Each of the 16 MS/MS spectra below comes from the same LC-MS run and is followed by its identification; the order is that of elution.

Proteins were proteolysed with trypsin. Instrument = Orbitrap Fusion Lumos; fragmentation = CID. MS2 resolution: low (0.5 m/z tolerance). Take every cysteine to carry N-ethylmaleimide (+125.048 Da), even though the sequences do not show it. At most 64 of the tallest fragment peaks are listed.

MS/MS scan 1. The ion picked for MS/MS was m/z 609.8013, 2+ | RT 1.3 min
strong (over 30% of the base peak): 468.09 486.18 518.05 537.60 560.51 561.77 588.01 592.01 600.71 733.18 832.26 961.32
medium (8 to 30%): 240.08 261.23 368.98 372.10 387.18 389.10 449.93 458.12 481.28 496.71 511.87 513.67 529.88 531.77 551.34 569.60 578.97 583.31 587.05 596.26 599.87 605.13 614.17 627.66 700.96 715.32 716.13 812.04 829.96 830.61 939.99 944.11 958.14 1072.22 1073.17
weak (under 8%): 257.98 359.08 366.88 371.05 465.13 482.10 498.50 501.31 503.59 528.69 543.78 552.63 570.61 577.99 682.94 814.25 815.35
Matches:
#1 GSIEVQSEQNK (prob. 99%)
Chemical formula: C49H83N15O21 | Calculated mass: 1217.5888 Da | Matched intensity: 57% | Cleavages seen: 8 of 10 | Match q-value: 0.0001 | Stretches of unproven order: G1-S2, Q9-N10
Interpreted peaks:
240.08  b3-H2O
257.98  b3
359.08  a4
368.98  b4-H2O
371.05  y3-H2O
372.10  y3-NH3
387.18  b4
389.10  y3
458.12  a5
468.09  b5-H2O
481.28  y8++
486.18  b5
518.05  y4
528.69  y9-H2O++
537.60  y9++
596.26  b6-H2O
600.71  prec-H2O++
605.13  y5
614.17  b6
716.13  y6-NH3
733.18  y6
814.25  y7-H2O
815.35  y7-NH3
832.26  y7
961.32  y8
1072.22  b10

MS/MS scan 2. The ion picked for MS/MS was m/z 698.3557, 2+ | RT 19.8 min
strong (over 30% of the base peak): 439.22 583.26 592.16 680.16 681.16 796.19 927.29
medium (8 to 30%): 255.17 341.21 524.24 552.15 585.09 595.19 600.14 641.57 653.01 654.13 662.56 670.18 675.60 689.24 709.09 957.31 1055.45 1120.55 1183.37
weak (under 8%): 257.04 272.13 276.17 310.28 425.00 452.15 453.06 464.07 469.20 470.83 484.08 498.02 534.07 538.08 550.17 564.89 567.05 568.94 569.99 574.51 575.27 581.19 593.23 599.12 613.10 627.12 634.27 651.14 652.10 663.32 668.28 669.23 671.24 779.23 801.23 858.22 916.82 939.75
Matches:
#1 IVQQMSNGVYTR (prob. 99%)
Chemical formula: C59H98N18O19S | Calculated mass: 1394.6976 Da | Matched intensity: 55% | Cleavages seen: 10 of 11 | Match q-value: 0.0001 | Stretches of unproven order: T11-R12
Interpreted peaks:
341.21  b3
439.22  y3
452.15  b4-NH3
464.07  y8++
469.20  b4
538.08  y4
583.26  y10-H2O++ or b5-NH3
592.16  y10++
595.19  y5
600.14  b5
641.57  y11++
669.23  b6-H2O
670.18  b6-NH3
671.24  b6-NH3 13C
689.24  prec-H2O++
709.09  y6
779.23  y7-NH3
796.19  y7
801.23  b7
858.22  b8
927.29  y8
957.31  b9
1055.45  y9
1120.55  b10
1183.37  y10

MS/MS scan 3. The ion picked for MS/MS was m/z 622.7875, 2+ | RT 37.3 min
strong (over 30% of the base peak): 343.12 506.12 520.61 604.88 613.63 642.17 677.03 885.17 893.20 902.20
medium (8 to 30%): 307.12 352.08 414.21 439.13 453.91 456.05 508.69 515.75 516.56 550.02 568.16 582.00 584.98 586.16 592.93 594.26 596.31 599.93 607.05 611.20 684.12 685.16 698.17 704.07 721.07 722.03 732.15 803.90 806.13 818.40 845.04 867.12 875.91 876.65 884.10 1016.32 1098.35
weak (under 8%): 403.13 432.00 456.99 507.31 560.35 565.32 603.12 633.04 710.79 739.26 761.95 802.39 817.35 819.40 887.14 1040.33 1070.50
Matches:
#1 GFFSEGNYPAR (prob. 99%)
Chemical formula: C57H77N15O17 | Calculated mass: 1243.5622 Da | Matched intensity: 56% | Cleavages seen: 8 of 10 | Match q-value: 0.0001 | Stretches of unproven order: G6-N7, P9-A10
Interpreted peaks:
343.12  y3
352.08  b3
439.13  b4
506.12  y4
507.31  y4 13C
520.61  y9++
550.02  b5-H2O
568.16  b5
594.26  y10++
603.12  y5-NH3
607.05  b6-H2O
613.63  prec-H2O++
677.03  y6
721.07  b7-H2O
739.26  b7
806.13  y7
884.10  b8-H2O
885.17  b8-NH3
893.20  y8
902.20  b8
1040.33  y9
1070.50  b10

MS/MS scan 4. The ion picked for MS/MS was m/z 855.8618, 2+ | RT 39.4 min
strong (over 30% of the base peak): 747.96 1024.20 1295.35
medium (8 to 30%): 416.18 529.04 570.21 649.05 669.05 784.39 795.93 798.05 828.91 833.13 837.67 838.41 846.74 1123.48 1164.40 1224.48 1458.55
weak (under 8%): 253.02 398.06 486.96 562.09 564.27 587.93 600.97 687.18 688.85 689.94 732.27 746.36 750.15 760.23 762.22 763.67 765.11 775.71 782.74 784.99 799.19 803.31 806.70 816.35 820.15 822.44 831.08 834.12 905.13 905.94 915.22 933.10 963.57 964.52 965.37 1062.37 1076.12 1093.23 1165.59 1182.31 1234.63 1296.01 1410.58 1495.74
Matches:
#1 DHYATVCFSNTGDR (prob. 99%)
Chemical formula: C72H103N21O26S | Calculated mass: 1709.7104 Da | Matched intensity: 39% | Cleavages seen: 8 of 13 | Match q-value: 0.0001 | Stretches of unproven order: D1-H2, N10-R14
Interpreted peaks:
253.02  b2
398.06  b3-H2O
416.18  b3
486.96  b4
562.09  y5
570.21  b5-H2O
649.05  y6
669.05  b6-H2O
687.18  b6
846.74  prec-H2O++
915.22  b7
1024.20  y8
1062.37  b8
1123.48  y9
1224.48  y10
1295.35  y11
1458.55  y12

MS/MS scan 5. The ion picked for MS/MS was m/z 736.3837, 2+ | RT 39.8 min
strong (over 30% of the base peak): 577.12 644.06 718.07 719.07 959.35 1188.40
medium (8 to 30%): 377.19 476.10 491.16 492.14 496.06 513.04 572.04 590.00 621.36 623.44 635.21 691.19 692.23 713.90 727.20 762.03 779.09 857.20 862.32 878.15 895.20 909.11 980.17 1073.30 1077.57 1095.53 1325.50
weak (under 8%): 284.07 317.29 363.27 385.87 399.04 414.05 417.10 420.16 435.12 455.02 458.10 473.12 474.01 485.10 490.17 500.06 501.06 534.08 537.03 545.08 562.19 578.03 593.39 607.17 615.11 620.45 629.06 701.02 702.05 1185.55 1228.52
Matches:
#1 ALVDNPEGVTVTEK (prob. 99%)
Chemical formula: C63H106N16O24 | Calculated mass: 1470.7566 Da | Matched intensity: 54% | Cleavages seen: 9 of 13 | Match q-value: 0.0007 | Stretches of unproven order: A1-L2, E7-V9, T12-E13
Interpreted peaks:
284.07  b3
377.19  y3
399.04  b4
458.10  y4-H2O
476.10  y4
485.10  a5
496.06  b5-NH3
513.04  b5
537.03  y10++
577.12  y5
578.03  y5 13C
635.21  y12-H2O++
644.06  y12++
727.20  prec-H2O++
779.09  b8-NH3
862.32  y8
878.15  b9-NH3
895.20  b9
959.35  y9
1073.30  y10
1077.57  b11-H2O
1095.53  b11
1188.40  y11
1325.50  b13

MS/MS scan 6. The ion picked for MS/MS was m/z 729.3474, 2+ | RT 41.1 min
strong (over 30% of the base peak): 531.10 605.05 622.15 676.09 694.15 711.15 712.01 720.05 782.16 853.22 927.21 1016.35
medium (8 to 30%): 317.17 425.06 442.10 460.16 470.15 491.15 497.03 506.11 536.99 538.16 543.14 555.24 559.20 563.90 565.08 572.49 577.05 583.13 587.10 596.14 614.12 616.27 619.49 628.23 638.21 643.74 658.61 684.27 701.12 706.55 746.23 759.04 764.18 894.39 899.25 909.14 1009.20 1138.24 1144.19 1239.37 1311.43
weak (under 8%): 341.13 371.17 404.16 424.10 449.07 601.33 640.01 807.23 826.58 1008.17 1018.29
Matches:
#1 VDVQYAGSFSDAAK (prob. 99%)
Chemical formula: C64H96N16O23 | Calculated mass: 1456.6834 Da | Matched intensity: 42% | Cleavages seen: 9 of 13 | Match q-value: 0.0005 | Stretches of unproven order: V1-D2, G7-S8, D11-A13
Interpreted peaks:
404.16  y4
424.10  b4-H2O
425.06  b4-NH3
442.10  b4
491.15  y5
577.05  a5
587.10  b5-H2O
605.05  b5
622.15  y12++
638.21  y6
676.09  b6
720.05  prec-H2O++
764.18  y8-H2O
782.16  y8
853.22  y9
1016.35  y10
1144.19  y11
1311.43  b13

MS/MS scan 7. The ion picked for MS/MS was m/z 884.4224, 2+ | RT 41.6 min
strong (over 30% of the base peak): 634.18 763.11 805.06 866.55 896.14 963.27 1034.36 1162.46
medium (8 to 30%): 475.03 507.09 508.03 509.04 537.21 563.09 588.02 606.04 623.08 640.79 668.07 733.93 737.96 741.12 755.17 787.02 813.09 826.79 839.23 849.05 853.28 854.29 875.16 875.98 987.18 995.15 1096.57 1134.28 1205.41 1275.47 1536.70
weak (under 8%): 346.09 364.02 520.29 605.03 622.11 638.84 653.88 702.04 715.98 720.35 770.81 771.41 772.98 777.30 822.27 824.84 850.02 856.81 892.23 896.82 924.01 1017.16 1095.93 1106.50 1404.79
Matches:
#1 EYAELQASLENTSGQK (prob. 99%)
Chemical formula: C74H118N20O30 | Calculated mass: 1766.8323 Da | Matched intensity: 43% | Cleavages seen: 9 of 15 | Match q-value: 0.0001 | Stretches of unproven order: E1-A3, T12-K16
Interpreted peaks:
346.09  b3-H2O
364.02  b3
475.03  b4-H2O
520.29  y5
588.02  b5-H2O
606.04  b5
634.18  y6
715.98  b6-H2O
733.93  b6
763.11  y7
777.30  a7
787.02  b7-H2O
805.06  b7
892.23  b8
963.27  y9
987.18  b9-H2O
1017.16  y10-NH3
1034.36  y10
1134.28  b10
1162.46  y11
1275.47  y12

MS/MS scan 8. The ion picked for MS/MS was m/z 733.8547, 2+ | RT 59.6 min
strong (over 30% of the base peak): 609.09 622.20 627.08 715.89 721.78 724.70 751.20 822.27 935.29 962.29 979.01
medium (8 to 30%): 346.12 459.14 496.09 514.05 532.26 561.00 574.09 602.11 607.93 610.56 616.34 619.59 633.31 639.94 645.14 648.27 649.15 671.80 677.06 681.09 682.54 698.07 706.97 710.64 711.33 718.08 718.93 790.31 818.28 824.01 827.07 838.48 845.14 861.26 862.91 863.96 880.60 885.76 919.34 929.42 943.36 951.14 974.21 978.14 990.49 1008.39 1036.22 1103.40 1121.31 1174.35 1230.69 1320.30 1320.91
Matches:
#1 EGDETLAEYLAQK (prob. 99%)
Chemical formula: C63H99N15O25 | Calculated mass: 1465.6937 Da | Matched intensity: 42% | Cleavages seen: 8 of 12 | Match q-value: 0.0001 | Stretches of unproven order: E1-E4, A11-Q12
Interpreted peaks:
346.12  y3
459.14  y4
514.05  b5-H2O
532.26  b5
622.20  y5
627.08  b6-H2O
645.14  b6
698.07  b7-H2O
724.70  prec-H2O++
751.20  y6
822.27  y7
845.14  b8
935.29  y8
1008.39  b9
1036.22  y9
1103.40  b10-H2O
1121.31  b10
1174.35  b11-H2O
1320.30  b12

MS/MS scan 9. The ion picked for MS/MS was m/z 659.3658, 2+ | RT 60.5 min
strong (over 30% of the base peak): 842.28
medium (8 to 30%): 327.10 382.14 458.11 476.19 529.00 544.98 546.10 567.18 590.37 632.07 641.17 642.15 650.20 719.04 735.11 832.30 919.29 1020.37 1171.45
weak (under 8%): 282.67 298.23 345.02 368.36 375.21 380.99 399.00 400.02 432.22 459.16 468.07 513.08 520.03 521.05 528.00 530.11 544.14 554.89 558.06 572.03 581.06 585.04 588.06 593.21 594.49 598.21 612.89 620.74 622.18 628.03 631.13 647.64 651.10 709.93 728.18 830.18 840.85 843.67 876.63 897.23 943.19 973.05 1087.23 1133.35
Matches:
#1 ALITSLENTDIK (prob. 99%)
Chemical formula: C57H100N14O21 | Calculated mass: 1316.7187 Da | Matched intensity: 42% | Cleavages seen: 8 of 11 | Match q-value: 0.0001 | Stretches of unproven order: A1-L2, L6-E7, D10-I11
Interpreted peaks:
375.21  y3
458.11  a5 or y4-H2O
468.07  b5-H2O
476.19  y4
567.18  y10++
650.20  prec-H2O++
728.18  b7
832.30  y7
842.28  b8
919.29  y8
1020.37  y9
1171.45  b11

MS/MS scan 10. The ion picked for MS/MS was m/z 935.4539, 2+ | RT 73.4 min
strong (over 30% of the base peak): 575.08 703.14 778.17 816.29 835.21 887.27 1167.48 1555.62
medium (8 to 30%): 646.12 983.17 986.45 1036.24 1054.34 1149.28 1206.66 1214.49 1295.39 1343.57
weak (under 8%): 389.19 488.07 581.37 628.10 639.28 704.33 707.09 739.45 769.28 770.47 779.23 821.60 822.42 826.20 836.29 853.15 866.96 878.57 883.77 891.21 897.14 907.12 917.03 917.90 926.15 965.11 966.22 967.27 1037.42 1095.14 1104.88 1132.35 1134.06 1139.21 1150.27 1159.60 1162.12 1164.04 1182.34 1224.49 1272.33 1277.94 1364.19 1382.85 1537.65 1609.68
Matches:
#1 SLNPDECVALGASVQGGK (prob. 99%)
Chemical formula: C78H128N22O29S | Calculated mass: 1868.8938 Da | Matched intensity: 78% | Cleavages seen: 13 of 17 | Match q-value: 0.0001 | Stretches of unproven order: S1-L2, P4-D5, G16-K18
Interpreted peaks:
389.19  y4
488.07  y5
575.08  y6
639.28  b6-NH3
646.12  y7
703.14  y8
704.33  y8 13C
778.17  y15++
816.29  y9
835.21  y16++
887.27  y10
983.17  b8
986.45  y11
1036.24  b9-H2O
1054.34  b9
1149.28  b10-H2O
1167.48  b10
1214.49  y12
1224.49  b11
1295.39  b12
1343.57  y13
1537.65  y15-H2O
1555.62  y15
1609.68  b15

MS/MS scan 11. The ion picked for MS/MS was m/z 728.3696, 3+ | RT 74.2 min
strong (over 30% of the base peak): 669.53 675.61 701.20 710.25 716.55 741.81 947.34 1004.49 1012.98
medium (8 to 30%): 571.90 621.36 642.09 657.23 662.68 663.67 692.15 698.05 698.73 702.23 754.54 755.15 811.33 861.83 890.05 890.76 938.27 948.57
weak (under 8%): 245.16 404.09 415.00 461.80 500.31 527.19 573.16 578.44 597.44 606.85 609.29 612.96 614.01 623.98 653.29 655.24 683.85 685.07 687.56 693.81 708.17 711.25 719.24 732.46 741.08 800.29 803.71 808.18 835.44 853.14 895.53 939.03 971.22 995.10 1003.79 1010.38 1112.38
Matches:
#1 SAMNGTILAHTDGNVPNLMVK (prob. 99%)
Chemical formula: C92H155N27O30S2 | Calculated mass: 2182.0875 Da | Matched intensity: 52% | Cleavages seen: 11 of 20 | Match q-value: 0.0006 | Stretches of unproven order: S1-A2, H10-D12, G13-N14, P16-K21
Interpreted peaks:
404.09  b4
606.85  b12++
657.23  b7-H2O
662.68  y12++
675.61  y19+++ or b7
692.15  b14++
698.73  y13++
701.20  y6
702.23  y6 13C
741.81  b15++
755.15  y14++
811.33  y15++
861.83  y16++
890.76  y17++
947.34  y18++
1012.98  y19++

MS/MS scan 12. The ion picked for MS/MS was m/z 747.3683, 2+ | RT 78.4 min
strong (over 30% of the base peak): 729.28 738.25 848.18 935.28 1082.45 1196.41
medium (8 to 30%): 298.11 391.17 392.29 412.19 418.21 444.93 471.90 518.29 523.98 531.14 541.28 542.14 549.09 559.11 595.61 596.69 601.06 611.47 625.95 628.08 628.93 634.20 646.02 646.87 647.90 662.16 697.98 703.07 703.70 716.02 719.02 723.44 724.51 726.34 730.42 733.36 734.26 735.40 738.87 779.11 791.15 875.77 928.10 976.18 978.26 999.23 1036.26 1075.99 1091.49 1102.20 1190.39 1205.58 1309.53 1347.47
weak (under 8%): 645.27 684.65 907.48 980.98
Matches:
#1 SPLNFSGELMEAAK (prob. 99%)
Chemical formula: C65H104N16O22S | Calculated mass: 1492.7232 Da | Matched intensity: 49% | Cleavages seen: 12 of 13 | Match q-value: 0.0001 | Stretches of unproven order: none
Interpreted peaks:
298.11  b3
412.19  b4
418.21  y4
531.14  a5 or y5-H2O
549.09  y5
559.11  b5
628.08  b6-H2O
645.27  y6-NH3
646.02  b6
646.87  b6 13C
662.16  y6
703.07  b7
703.70  y13++
738.25  prec-H2O++
791.15  y7
848.18  y8
935.28  y9
1082.45  y10
1196.41  y11
1205.58  b11
1309.53  y12
1347.47  b13

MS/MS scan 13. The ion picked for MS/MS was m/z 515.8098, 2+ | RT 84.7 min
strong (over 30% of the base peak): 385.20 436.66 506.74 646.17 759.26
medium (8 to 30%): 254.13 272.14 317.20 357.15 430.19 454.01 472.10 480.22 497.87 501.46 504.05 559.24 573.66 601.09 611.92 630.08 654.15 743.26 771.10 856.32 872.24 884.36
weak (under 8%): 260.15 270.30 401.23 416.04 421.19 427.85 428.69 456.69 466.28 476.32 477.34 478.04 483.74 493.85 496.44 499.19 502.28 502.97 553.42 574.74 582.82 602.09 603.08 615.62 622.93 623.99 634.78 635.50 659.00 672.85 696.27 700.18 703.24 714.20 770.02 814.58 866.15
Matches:
#1 ASLLSELGIK (prob. 99%)
Chemical formula: C46H83N11O15 | Calculated mass: 1029.6070 Da | Matched intensity: 65% | Cleavages seen: 9 of 9 | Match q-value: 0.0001 | Stretches of unproven order: none
Interpreted peaks:
254.13  b3-H2O
260.15  y2
272.14  b3
317.20  y3
357.15  a4
385.20  b4
430.19  y4
436.66  y8++
454.01  b5-H2O
472.10  b5
480.22  y9++
506.74  prec-H2O++
559.24  y5
601.09  b6
646.17  y6
696.27  b7-H2O
714.20  b7
743.26  a8
759.26  y7
771.10  b8
872.24  y8
884.36  b9

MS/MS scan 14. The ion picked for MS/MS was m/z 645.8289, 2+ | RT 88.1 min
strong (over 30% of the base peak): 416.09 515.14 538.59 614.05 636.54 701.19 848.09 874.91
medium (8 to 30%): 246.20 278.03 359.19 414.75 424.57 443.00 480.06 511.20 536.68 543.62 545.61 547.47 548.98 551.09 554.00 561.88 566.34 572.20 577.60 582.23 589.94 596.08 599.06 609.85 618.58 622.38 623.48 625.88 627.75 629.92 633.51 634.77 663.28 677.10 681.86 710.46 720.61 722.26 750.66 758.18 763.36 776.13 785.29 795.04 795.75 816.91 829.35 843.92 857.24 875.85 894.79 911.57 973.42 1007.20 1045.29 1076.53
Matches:
#1 VDCFSVVGIAR (prob. 99%)
Chemical formula: C57H91N15O17S | Calculated mass: 1289.6438 Da | Matched intensity: 46% | Cleavages seen: 8 of 10 | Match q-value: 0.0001 | Stretches of unproven order: V1-D2, A10-R11
Interpreted peaks:
359.19  y3
416.09  y4
443.00  b3
515.14  y5
538.59  y9++
589.94  b4
614.05  y6
636.54  prec-H2O++
677.10  b5
701.19  y7
758.18  b6-H2O
776.13  b6
848.09  y8
857.24  b7-H2O
1045.29  b9
1076.53  y9

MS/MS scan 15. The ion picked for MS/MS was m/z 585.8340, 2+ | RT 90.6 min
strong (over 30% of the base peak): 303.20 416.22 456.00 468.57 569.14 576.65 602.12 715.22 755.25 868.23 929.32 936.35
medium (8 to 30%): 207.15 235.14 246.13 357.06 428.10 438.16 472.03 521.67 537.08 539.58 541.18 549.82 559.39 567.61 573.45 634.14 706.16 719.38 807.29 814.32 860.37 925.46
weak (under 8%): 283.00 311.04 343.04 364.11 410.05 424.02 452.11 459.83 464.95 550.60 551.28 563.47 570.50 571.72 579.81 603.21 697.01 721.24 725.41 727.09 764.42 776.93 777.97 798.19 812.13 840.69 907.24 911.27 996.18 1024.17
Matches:
#1 AGIDVLWIGAR (prob. 99%)
Chemical formula: C54H87N15O14 | Calculated mass: 1169.6557 Da | Matched intensity: 62% | Cleavages seen: 8 of 10 | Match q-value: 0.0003 | Stretches of unproven order: A1-G2, A10-R11
Interpreted peaks:
246.13  y2
303.20  y3
357.06  b4
416.22  y4
428.10  a5
438.16  b5-H2O
456.00  b5
521.67  y9++
541.18  a6 or y10-H2O++
551.28  b6-H2O
569.14  b6
576.65  prec-H2O++
602.12  y5
603.21  y5 13C
715.22  y6
755.25  b7
814.32  y7
868.23  b8
907.24  b9-H2O
911.27  y8-H2O
925.46  b9
929.32  y8

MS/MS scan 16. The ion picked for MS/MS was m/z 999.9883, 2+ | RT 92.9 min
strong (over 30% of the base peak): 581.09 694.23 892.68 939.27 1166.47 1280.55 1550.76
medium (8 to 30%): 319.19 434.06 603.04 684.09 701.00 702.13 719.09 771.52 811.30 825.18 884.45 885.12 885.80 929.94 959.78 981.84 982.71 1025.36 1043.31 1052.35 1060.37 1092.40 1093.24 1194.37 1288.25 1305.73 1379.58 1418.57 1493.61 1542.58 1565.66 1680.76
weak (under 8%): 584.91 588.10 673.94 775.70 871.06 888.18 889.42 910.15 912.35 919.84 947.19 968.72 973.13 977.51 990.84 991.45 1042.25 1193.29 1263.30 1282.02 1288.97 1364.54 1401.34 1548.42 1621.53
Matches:
#1 LTYAGNVNNINMLFDSGR (prob. 99%)
Chemical formula: C86H135N25O28S | Calculated mass: 1997.9629 Da | Matched intensity: 63% | Cleavages seen: 14 of 17 | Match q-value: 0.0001 | Stretches of unproven order: L1-T2, S16-R18
Interpreted peaks:
319.19  y3
434.06  y4
581.09  y5
603.04  b6-NH3
694.23  y6
702.13  b7-NH3
775.70  y14++
811.30  y15++
825.18  y7
892.68  y16++
939.27  y8
947.19  b9
990.84  prec-H2O++
1043.31  b10-NH3
1052.35  y9
1060.37  b10
1166.47  y10
1280.55  y11
1379.58  y12
1418.57  b13
1493.61  y13
1550.76  y14
1565.66  b14
1621.53  y15
1680.76  b15